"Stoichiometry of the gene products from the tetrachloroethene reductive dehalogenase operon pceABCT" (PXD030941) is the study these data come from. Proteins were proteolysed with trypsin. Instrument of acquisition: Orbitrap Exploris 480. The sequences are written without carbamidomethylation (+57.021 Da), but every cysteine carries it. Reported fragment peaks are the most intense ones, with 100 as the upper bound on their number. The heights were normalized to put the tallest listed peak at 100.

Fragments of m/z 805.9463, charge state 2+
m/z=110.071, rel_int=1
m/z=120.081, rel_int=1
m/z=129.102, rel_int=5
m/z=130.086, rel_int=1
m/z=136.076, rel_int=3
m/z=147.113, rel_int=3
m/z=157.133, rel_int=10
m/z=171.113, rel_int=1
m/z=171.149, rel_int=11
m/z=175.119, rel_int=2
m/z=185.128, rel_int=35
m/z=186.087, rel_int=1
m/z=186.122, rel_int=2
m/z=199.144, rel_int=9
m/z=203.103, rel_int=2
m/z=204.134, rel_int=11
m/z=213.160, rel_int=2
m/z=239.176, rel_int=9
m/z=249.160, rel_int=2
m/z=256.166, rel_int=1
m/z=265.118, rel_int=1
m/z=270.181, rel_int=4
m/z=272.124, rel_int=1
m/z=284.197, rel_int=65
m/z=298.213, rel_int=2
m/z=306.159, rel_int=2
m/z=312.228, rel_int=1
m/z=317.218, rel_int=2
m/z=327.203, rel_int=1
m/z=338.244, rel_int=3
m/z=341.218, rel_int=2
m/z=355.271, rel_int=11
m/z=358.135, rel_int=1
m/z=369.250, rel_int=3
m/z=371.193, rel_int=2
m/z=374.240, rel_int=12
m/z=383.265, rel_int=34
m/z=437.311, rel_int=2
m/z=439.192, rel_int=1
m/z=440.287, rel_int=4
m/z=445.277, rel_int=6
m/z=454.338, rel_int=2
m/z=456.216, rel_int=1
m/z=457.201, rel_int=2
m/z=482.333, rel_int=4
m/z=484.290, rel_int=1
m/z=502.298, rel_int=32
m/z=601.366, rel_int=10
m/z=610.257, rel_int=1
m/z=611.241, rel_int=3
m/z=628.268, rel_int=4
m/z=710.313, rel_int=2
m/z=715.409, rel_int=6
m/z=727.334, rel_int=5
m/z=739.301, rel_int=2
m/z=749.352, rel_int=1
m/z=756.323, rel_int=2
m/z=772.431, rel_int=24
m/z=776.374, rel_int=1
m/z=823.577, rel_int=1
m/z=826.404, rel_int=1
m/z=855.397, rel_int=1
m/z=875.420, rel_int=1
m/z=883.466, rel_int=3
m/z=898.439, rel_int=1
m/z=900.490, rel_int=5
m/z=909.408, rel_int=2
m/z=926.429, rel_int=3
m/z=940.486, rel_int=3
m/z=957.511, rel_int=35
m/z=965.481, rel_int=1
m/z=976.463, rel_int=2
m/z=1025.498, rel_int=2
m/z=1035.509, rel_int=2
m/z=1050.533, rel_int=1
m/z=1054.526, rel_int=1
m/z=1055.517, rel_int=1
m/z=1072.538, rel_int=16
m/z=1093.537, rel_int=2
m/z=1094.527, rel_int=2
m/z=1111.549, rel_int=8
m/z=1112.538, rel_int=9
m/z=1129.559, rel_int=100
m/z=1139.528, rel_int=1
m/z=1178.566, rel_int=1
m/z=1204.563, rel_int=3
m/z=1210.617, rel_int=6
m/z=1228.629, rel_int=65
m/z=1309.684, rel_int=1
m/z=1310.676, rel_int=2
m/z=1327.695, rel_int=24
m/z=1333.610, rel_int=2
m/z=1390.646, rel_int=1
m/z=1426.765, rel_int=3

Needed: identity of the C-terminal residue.
Lysine (K)

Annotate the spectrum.
ion	m/z
y1+ +K	147.113
y2+ +G	204.134
y3+ +L	317.218
y4+ +G	374.240
y5+ +A	445.277
y6+ +G	502.298
y7+ +V	601.366
y8+ +N	715.409
y9+ +G	772.431
y10+ +Q	900.490
y11+ +G	957.511
y12+ +D	1072.538
y13+ +G	1129.559
y14+ +V	1228.629
y15+ +V	1327.695
y16+ +V	1426.765
b2+ +AL	185.128
b3+ +V	284.197
b4+ +V	383.265
b5+ +V	482.333
y1-H2O+	129.102
y1-NH3+	130.086
y2-H2O+	186.122
y10-NH3+	883.466
y11-NH3+	940.486
y12-H2O+	1054.526
y12-NH3+	1055.517
y13-H2O+	1111.549
y13-NH3+	1112.538
y14-H2O+	1210.617
y15-H2O+	1309.684
y15-NH3+	1310.676
a2+	157.133
a4+	355.271
a5+	454.338
int. GL	171.113
int. VV-CO	171.149
int. GQ	186.087
int. VV	199.144
int. LV	213.160
int. VVG	256.166
int. VGD	272.124
int. VVV	298.213
int. LVV	312.228
int. GDGQ	358.135
int. VVGD	371.193

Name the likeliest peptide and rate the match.
ALVVVGDGQGNVGAGLGK (high, 99%)

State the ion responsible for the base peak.
The peak at m/z 1129.559 is y13+: the last 13 residues (GDGQGNVGAGLGK), charge 1+.

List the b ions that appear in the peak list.
b2, b3, b4 and b5.